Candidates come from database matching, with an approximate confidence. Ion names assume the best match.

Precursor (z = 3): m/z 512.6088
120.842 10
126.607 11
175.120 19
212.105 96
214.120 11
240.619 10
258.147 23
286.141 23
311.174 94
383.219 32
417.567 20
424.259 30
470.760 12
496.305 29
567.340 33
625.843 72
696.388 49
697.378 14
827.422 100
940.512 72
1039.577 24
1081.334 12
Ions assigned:
175.120 → y1
212.105 → int PN
214.120 → int NV
258.147 → a3
286.141 → b3
311.174 → int PNV
383.219 → y3
417.567 → y11+++
424.259 → int IPNV
470.760 → y8++
496.305 → y4
567.340 → y5
625.843 → y11++
696.388 → y6
827.422 → y7
940.512 → y8
1039.577 → y9
Assignment: DGIPNVIMEALAHR
Match probability: 0.99
Modifications: none
Formula: C66H110N20O20S
Explained intensity: 93%
Cleavages seen: 9 of 13
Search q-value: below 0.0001
Neutral mass: 1534.805 Da
Order not fixed by the main ion series: D1-I3, P4-N5, A12-H13

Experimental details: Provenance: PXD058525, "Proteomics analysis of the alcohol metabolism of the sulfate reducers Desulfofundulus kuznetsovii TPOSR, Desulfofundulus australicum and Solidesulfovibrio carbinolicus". The sample: material: cells; genotype: wild type; treatment: electron donor: methanol; dose: 20 mM; medium: sulfate basal medium with cobalt and vitamin B12; time: mid-exponential phase. Enzymatic digestion was performed using trypsin. Instrument: Orbitrap Exploris 480 (fragmentation by HCD).